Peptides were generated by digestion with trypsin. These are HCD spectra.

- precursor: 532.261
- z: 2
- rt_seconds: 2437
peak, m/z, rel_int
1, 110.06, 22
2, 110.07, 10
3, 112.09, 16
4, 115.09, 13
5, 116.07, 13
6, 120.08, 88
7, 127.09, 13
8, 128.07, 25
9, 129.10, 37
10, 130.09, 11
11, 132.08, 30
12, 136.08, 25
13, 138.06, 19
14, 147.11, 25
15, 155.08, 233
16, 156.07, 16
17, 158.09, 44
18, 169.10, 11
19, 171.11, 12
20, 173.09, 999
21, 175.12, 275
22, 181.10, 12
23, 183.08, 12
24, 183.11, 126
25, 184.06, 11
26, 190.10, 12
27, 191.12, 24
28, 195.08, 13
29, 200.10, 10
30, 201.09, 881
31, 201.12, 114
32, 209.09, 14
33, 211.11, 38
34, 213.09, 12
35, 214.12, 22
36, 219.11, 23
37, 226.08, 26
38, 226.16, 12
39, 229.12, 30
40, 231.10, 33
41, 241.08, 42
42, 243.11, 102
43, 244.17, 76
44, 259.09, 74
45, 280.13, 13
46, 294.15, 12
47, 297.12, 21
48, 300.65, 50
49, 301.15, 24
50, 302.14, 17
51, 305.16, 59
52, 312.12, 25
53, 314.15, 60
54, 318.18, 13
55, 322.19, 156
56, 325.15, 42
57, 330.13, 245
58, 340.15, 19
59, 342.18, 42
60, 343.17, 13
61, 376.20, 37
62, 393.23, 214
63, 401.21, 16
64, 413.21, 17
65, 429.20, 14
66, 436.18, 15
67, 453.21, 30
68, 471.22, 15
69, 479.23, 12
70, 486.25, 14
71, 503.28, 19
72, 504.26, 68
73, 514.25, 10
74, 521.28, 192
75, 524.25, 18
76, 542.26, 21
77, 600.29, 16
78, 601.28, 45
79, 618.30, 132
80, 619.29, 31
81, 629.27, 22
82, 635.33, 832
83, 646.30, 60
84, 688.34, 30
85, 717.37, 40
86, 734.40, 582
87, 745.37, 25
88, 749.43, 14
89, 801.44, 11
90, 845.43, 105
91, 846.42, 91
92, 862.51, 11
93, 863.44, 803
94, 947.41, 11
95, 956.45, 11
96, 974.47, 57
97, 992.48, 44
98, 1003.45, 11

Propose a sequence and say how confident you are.
AEEVNQAFR (prob. 0.99)

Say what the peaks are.
175.12 [y1] | 322.19 [y2] | 393.23 [y3] | 521.28 [y4] | 635.33 [y5] | 734.40 [y6] | 863.44 [y7] | 992.48 [y8] | 201.09 [b2] | 330.13 [b3] | 429.20 [b4] | 158.09 [y1-17] | 305.16 [y2-17] | 376.20 [y3-17] | 503.28 [y4-18] | 504.26 [y4-17] | 618.30 [y5-17] | 717.37 [y6-17] | 845.43 [y7-18] | 974.47 [y8-18] | 183.08 [b2-18] | 312.12 [b3-18] | 173.09 [a2] | 302.14 [a3] | 191.12 [internal AF-28] | 200.10 [internal QA] | 201.12 [internal EV-28] | 211.11 [internal EV-18] | 214.12 [internal VN] | 219.11 [internal AF] | 229.12 [internal EV] | 231.10 [internal EE-28] | 241.08 [internal EE-18] | 243.11 [internal NQ] | 259.09 [internal EE] | 314.15 [internal NQA] | 342.18 [internal VNQ] | 413.21 [internal VNQA] | 471.22 [internal EVNQ] | 112.09 [immonium R-17] | 120.08 [immonium F]

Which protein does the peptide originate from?
Glyceraldehyde-3-phosphate dehydrogenase (CFC21_017810, A0A9R1J303), residues 320 to 328; the same sequence is also encoded elsewhere (other genes: 2).

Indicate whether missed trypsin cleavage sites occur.
No missed sites.

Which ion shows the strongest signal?
m/z 173.09 is a2: the first 2 residues (AE), charge 1+, minus CO.

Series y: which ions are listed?
y1, y2, y3, y4, y5, y6, y7 and y8.